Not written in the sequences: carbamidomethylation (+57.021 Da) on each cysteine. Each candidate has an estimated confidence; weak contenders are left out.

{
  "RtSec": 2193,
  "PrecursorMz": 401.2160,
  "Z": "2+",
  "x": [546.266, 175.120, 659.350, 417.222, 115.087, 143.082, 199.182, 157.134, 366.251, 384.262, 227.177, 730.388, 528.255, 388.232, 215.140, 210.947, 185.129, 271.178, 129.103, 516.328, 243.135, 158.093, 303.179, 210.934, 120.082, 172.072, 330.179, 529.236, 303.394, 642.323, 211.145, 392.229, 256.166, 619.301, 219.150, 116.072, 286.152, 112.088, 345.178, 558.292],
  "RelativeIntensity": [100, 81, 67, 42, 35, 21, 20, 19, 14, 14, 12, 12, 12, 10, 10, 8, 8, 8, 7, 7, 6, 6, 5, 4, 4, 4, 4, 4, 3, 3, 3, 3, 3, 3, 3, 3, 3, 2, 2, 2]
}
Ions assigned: [(175.12, "y1 +R"), (303.18, "y2 +Q"), (417.22, "y3 +N"), (546.27, "y4 +E"), (659.35, "y5 +I"), (330.18, "y5^2"), (730.39, "y6 +A"), (143.08, "b2 +AA"), (256.17, "b3 +I"), (158.09, "y1-NH3"), (286.15, "y2-NH3"), (528.26, "y4-H2O"), (529.24, "y4-NH3"), (642.32, "y5-NH3"), (115.09, "a2"), (157.13, "internal-AI-CO"), (185.13, "internal-AI"), (215.14, "internal-IE-CO"), (243.14, "internal-IE"), (112.09, "immonium R-NH3")]
Rank 1: AAIENQR (firm)
PTMs: none
Formula: C32H56N12O12
Calculated mass: 800.4141 Da
Mass error: +4.2 ppm
Bonds covered: 6 of 6
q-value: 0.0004
Neutral mass: 800.417 Da
Stretches of unproven order: none

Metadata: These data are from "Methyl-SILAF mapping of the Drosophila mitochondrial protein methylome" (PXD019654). The biological source of the sample is Drosophila melanogaster. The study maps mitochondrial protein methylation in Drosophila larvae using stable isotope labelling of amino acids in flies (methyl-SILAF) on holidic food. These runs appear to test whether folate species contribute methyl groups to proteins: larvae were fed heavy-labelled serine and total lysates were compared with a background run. Proteins were cut into peptides with trypsin. The peptide ions were fragmented by HCD.